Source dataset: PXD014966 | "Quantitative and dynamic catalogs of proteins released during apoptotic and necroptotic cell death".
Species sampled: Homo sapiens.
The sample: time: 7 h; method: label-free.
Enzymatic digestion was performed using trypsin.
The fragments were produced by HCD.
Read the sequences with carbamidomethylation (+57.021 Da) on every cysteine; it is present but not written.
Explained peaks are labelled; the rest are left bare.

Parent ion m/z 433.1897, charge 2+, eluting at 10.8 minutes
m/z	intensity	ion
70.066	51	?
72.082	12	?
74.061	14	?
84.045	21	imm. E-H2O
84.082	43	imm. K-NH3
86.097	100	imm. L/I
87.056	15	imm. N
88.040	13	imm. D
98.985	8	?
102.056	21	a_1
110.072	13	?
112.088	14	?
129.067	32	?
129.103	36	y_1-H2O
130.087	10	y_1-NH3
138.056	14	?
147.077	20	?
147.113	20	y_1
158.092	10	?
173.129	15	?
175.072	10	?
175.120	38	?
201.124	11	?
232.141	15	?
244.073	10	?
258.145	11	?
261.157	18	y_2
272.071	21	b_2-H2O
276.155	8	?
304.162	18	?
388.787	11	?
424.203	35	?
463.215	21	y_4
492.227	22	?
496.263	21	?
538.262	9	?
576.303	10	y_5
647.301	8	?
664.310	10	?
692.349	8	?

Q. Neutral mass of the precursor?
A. A neutral mass of 864.365 Da follows from (m/z − 1.00728) × 2.

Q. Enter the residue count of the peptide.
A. Residues: 7.

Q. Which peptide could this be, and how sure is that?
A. ECISDNK (0.95)